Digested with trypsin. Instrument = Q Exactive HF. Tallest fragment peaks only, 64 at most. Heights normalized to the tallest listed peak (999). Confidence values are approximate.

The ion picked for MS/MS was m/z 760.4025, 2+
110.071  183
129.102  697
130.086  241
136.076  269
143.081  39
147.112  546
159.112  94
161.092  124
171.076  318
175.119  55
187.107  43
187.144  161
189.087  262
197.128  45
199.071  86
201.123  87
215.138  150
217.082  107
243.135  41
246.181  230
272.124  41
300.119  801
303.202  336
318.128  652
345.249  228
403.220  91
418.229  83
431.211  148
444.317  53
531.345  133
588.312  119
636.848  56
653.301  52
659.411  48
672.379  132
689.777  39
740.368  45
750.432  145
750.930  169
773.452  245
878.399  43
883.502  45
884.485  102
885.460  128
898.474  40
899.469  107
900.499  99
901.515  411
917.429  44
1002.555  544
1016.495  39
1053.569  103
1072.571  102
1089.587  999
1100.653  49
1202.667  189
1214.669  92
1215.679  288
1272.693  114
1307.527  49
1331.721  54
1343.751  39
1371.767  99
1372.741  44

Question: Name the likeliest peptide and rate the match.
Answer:
1) TSEISTQNQSVVVK [0.99]

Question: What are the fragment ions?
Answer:
- y1-H2O, 129.10
- y1-NH3, 130.09
- y1, 147.11
- SV-CO internal, 159.11
- a2, 161.09
- b2-H2O, 171.08
- SV internal, 187.11
- b2, 189.09
- SE-H2O internal, 199.07
- IS internal, 201.12
- EI-CO internal, 215.14
- SE internal, 217.08
- EI internal, 243.14
- y2, 246.18
- b3-H2O, 300.12
- b3, 318.13
- y3, 345.25
- a4, 403.22
- b4, 431.21
- y4, 444.32
- y5, 531.35
- y6, 659.41
- y7, 773.45
- y8-H2O, 883.50
- y8-NH3, 884.49
- y8, 901.52
- y9, 1002.56
- y10-NH3, 1072.57
- y10, 1089.59
- y11, 1202.67
- y12, 1331.72
Apparently also in the isolation window: SRKTDVVVTIDGVK, 2+, precursor 758.94. Ions: y3 303.20, y4 418.23, b5 588.31, b11 1214.67